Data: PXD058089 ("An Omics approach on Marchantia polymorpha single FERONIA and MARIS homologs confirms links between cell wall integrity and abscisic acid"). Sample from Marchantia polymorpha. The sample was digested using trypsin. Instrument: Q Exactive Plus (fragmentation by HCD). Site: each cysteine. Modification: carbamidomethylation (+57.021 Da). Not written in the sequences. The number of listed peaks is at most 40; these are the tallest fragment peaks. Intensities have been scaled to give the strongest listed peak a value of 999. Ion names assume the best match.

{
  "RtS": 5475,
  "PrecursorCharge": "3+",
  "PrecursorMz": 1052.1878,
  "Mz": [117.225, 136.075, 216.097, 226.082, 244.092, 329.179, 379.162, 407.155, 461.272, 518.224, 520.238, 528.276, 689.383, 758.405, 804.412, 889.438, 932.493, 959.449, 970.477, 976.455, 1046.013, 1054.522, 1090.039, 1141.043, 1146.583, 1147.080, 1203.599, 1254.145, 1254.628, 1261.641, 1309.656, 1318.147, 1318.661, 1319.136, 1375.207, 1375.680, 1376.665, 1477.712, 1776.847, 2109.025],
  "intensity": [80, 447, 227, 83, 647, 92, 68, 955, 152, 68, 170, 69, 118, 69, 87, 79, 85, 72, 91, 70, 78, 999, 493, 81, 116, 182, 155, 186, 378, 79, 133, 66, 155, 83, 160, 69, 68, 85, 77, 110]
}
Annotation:
ion	m/z
y4	461.272
y6 +LD	689.383
y7 +D	804.412
y8 +K	932.493
y11 +ESI	1261.641
y12 +D	1376.665
y13 +T	1477.712
y17^2	970.477
y19^2 +PA	1054.522
y20^2 +A	1090.039
y21^2 +L	1146.583
y22^2 +N	1203.599
y23^2 +T	1254.145
y24^2 +Q	1318.147
b2 +NE	244.092
b3 +Y	407.155
b4 +L	520.238
b8	976.455
y19-17^2	1046.013
y24-17^2	1309.656
b2-18	226.082
b8-17	959.449
a2	216.097
a3	379.162
int(TNL)	329.179
int(PAYGE)	518.224
imm. Y	136.075
y21^2 M+1	1147.080
Possible peptides:
- NEYLQTNLAPAYGELTDESIKDLDNSLK: very strong
Modifications: none; Molecular formula: C137H216N34O51; Theoretical neutral mass: 3153.5354 Da; Precursor error: +2.0 ppm; Explained intensity: 81%; From protein: Uncharacterized protein (Mp_5g06020, A0AAF6BFF6); Organism: Marchantia polymorpha